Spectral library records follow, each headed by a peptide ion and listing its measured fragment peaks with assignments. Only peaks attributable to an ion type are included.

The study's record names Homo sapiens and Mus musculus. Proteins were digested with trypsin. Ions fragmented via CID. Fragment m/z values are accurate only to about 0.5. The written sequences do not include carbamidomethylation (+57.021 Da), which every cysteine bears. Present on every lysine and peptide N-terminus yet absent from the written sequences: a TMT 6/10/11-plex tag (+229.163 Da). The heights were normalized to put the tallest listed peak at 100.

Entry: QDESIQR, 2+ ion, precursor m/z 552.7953
175.0 8 y1
286.1 6 y2-NH3
303.2 3 y2
358.1 11 b1
416.1 3 y3
473.2 100 b2
474.1 14 b2 isotope
503.2 42 y4
504.3 6 y4 isotope
544.2 69 precursor-H2O++
602.3 28 b3
603.4 4 b3 isotope
632.3 79 y5
633.3 17 y5 isotope
671.3 10 b4-H2O
689.3 21 b4
690.4 3 b4 isotope
747.3 14 y6
748.4 3 y6 isotope
774.4 6 a5
784.4 8 b5-H2O
802.4 32 b5
803.3 10 b5 isotope
930.4 26 b6
931.5 12 b6 isotope
Posterior probability: 0.99

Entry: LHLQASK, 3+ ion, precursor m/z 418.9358
297.2 10 b3++
343.1 5 b1
361.3 100 b4++
376.2 20 y1
377.2 3 y1 isotope
396.7 29 b5++
463.2 36 y2
464.2 7 y2 isotope
480.2 47 b2
481.3 9 b2 isotope
534.3 63 y3
535.2 13 y3 isotope
593.5 33 b3
662.3 9 y4
Posterior probability: 0.99